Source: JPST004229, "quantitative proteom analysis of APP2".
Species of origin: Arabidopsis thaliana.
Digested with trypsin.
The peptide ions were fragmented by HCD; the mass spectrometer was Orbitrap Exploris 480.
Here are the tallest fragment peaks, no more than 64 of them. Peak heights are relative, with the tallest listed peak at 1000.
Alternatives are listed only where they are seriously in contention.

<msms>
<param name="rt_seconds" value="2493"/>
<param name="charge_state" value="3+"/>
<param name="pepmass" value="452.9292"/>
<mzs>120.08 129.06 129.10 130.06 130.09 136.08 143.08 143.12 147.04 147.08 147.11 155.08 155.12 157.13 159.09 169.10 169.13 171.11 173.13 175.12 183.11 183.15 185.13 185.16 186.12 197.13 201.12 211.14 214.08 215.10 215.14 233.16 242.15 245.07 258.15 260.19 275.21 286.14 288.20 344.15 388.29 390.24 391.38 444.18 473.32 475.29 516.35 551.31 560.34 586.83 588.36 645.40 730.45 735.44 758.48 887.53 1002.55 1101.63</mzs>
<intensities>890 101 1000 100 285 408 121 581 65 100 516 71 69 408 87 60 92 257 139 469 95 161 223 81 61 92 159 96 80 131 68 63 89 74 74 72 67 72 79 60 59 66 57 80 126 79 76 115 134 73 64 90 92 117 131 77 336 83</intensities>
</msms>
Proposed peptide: LAAVDELEQLKK - very high, 99%
PTMs: none
Theoretical neutral mass: 1355.7660 Da
Bonds covered: 10 of 11
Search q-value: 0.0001
Neutral mass: 1355.766 Da
Order taken from the database: L1-A2
Ion assignments: 129.10 = y1-H2O, 130.09 = y1-NH3, 147.11 = y1, 157.13 = a2, 185.13 = b2, 242.15 = int(AAV), 275.21 = y2, 286.14 = int(AVD), 388.29 = y3, 516.35 = y4, 551.31 = y9++, 586.83 = y10++, 645.40 = y5, 758.48 = y6, 887.53 = y7, 1002.55 = y8, 1101.63 = y9